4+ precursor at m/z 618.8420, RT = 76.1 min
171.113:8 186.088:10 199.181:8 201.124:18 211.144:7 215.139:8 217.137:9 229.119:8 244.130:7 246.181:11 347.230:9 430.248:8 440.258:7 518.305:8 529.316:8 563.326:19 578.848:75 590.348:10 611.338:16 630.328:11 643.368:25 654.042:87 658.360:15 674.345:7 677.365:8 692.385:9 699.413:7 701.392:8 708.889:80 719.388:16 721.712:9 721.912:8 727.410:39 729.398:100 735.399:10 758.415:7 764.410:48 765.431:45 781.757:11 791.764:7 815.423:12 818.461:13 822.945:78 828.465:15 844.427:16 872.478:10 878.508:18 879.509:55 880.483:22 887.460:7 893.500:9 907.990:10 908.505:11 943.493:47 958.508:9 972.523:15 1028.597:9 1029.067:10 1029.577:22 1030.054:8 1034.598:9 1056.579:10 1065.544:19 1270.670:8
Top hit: VGMKLEAVDLMEPRLIC[+57.0215]VATVK
ID confidence: 99%
Elemental formula: C108H190N28O31S3
From protein: Lethal(3)malignant brain tumor-like protein 2 (L3MBTL2, Q969R5)
Taxon: Homo sapiens
Stretches of unproven order: G2-K4, P13-I16, C17-A19, V21-K22
Ion assignments: 171.113 is int. AV | 201.124 is y4-NH3 2+ | 229.119 is int. DL | 246.181 is y2 | 347.230 is y3 | 430.248 is int. GMKL | 529.316 is b5 | 578.848 is y10 2+ | 643.368 is y11 2+ | 658.360 is b6 | 677.365 is y6 | 708.889 is y12 2+ | 729.398 is b7 | 765.431 is y13 2+ | 791.764 is y21 3+ | 822.945 is y14 2+ | 828.465 is b8 | 872.478 is y15 2+ | 907.990 is y16 2+ | 943.493 is b9 | 972.523 is y17 2+ | 1029.067 is y18 2+ | 1029.577 is y18 2+ 13C | 1056.579 is b10

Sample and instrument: The sample derives from Homo sapiens. Experimental condition: strain: U2OS; treatment: hydroxyurea; time: 24 h; extract: His10-SUMO-2 conjugate purification (denaturing). Digest: trypsin. How were the ions fragmented? By HCD.